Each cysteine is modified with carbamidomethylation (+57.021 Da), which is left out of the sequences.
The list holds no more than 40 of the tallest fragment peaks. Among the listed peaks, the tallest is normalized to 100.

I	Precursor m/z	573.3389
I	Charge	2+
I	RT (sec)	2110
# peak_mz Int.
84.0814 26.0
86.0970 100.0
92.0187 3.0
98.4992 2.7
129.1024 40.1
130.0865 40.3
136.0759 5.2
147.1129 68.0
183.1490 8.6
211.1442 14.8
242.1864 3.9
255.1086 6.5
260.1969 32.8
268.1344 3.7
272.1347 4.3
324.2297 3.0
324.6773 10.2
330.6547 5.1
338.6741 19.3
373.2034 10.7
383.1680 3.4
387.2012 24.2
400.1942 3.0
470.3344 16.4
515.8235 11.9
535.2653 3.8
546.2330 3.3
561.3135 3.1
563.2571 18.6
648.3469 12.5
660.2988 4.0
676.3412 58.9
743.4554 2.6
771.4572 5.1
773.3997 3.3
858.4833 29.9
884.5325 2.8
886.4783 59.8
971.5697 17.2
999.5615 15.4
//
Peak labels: 147.1129 is y1, 260.1969 is y2, 470.3344 is y4, 515.8235 is y8(2+), 272.1347 is b2, 400.1942 is b3, 563.2571 is b4, 676.3412 is b5, 338.6741 is b5(2+), 773.3997 is b6, 387.2012 is b6(2+), 886.4783 is b7, 999.5615 is b8, 129.1024 is y1-H2O, 130.0865 is y1-NH3, 242.1864 is y2-H2O, 255.1086 is b2-NH3, 383.1680 is b3-NH3, 546.2330 is b4-NH3, 535.2653 is a4, 648.3469 is a5, 858.4833 is a7, 971.5697 is a8, 183.1490 is internal LP-CO, 211.1442 is internal LP, 324.2297 is internal LPL, 561.3135 is internal RQYL, 84.0814 is immonium K-NH3, 86.0970 is immonium L/I, 136.0759 is immonium Y
Call: DRQYLPLIK
P(correct): 99%
Mass error: +2.4 ppm | Bonds covered: 8 of 8 | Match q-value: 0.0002 | Measured neutral mass: 1144.663 Da

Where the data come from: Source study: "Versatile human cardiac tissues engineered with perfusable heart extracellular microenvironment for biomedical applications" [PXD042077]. Sample: Sus scrofa domesticus. Decellularized porcine heart extracellular matrix (HEM) hydrogel, used as a scaffold for engineered human cardiac tissues, was profiled by bottom-up proteomics. The design tests reproducibility across production batches from one donor (A#1–A#3) and across different donor hearts (A, B, C). Digestion of the proteins employed trypsin. Instrument = Q Exactive HF; fragmentation = HCD.